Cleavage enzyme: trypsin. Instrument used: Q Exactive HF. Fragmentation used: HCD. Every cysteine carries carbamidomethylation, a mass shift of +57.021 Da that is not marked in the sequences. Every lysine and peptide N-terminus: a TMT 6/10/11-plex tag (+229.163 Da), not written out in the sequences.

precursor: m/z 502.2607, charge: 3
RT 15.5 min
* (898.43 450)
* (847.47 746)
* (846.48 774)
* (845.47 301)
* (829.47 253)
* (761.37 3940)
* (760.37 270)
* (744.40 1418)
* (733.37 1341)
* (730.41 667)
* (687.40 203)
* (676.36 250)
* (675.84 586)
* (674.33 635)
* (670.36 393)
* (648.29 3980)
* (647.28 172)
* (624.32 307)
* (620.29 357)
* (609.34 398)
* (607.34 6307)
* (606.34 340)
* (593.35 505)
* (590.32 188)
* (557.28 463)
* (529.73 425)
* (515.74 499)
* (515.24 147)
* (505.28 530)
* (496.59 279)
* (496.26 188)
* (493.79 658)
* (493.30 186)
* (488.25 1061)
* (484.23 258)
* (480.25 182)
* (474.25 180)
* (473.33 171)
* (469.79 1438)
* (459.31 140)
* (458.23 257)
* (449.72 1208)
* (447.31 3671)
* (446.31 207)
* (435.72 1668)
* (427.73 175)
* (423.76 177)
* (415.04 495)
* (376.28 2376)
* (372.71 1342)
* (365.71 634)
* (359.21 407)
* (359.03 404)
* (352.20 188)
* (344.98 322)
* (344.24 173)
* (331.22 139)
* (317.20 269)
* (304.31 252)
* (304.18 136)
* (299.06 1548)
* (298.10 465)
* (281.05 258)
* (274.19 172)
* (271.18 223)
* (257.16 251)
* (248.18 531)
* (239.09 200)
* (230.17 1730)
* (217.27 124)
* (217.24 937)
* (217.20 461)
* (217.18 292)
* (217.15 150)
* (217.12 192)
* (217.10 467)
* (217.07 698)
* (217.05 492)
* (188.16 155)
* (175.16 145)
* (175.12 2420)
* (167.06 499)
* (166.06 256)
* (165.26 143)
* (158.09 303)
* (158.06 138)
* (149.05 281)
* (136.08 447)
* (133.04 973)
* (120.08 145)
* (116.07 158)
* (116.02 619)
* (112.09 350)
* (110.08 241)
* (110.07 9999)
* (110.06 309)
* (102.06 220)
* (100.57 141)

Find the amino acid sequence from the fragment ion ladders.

Precursor neutral mass is 1503.760 Da (m/z 502.2607, charge state 3+).

With water plus a proton (19.018) as the starting point, the y ladder from the C-terminus reads:
y1 376.28: +357.26 = K(+229.16)
y2 447.31: +71.03 = A
y3 607.34: +160.03 = C(+57.02)
y4 744.40: +137.06 = H
Gap from the last y ion to MH+: 760.37 = an open gap

Reading from the N-terminal end, the b series starts at a proton (1.007):
b1 359.21: +358.20 = E with the terminal +229.16
b2 488.25: +129.04 = E
b3 648.29: +160.04 = C(+57.02)
b4 761.37: +113.08 = L/I
b5 898.43: +137.06 = H
From the final b ion to the full peptide (MH+, water subtracted): 588.33 = an open gap

The sequence assigned to this spectrum is EECIHCAK, and its computed mass is 1503.758 Da. The masses do not tell L from I, so that choice is not read from the ladders.

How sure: very high
Interpreted peaks: {"imm(E)": 102.06, "imm(H)": 110.07, "imm(C(cam))": 133.04, "whole tag": 230.17, "int HC": 298.10, "y3^2": 304.18, "a1": 331.22, "b1": 359.21, "y4^2": 372.71, "y1": 376.28, "y2": 447.31, "b5^2": 449.72, "b2": 488.25, "precursor-H2O^3": 496.26, "precursor-H2O^3+i": 496.59, "b6^2": 529.73, "y3-NH3": 590.32, "y3": 607.34, "a3": 620.29, "b3": 648.29, "a4": 733.37, "y4": 744.40, "b4": 761.37, "b5": 898.43}